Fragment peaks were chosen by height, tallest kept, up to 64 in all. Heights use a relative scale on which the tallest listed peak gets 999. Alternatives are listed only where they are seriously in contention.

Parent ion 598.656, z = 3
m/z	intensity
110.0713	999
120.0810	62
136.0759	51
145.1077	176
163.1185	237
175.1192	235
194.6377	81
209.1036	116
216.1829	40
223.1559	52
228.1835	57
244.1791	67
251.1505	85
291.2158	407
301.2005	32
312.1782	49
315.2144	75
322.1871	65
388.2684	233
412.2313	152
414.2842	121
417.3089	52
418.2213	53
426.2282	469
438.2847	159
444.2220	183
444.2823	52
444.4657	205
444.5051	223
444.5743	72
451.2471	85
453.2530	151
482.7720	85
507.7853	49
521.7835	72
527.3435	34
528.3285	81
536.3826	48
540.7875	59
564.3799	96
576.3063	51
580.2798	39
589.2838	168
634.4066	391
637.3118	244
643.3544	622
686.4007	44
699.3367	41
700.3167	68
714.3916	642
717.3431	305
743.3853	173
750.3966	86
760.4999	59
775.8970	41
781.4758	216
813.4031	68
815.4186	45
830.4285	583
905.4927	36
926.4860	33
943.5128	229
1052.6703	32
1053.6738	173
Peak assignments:
175.12  y(1)+
312.18  y(2)+
589.28  y(4)+
717.34  y(5)+
830.43  y(6)+
943.51  y(7)+
540.79  y(8)++
576.31  y(9)++
775.90  y(13)++
244.18  b(1)+
315.21  b(2)+
414.28  b(3)+
528.33  b(4)+
643.35  b(5)+
714.39  b(6)+
482.77  b(8)++
700.32  y(5)-NH3+
813.40  y(6)-NH3+
926.49  y(7)-NH3+
216.18  a(1)+
686.40  a(6)+
209.10  int AH
223.16  int HL-CO
251.15  int HL
322.19  int AHL
110.07  immonium H
136.08  immonium Y
Sequence: [iTRAQ4plex]-VAVNDAHLLQYNHR (high)
Molecular formula: C76[13C]3H124N25[15N]O22 | Calculated monoisotopic mass: 1792.9454 Da | Intensity explained: 50% | Bond coverage: 12 of 13 | Protein: Galectin-3 (LGALS3, P17931) | Species: Homo sapiens | Observed mass: 1792.946 Da

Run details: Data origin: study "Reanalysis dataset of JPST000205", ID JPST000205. The sample comes from Homo sapiens. Sample conditions: strain: HCT116; material: cells; health: colorectal cancer; itraq mix: metastatic clone (116, 117) vs non-metastatic parent clone (114, 115). The digest was prepared with trypsin. Acquired on LTQ Orbitrap Velos.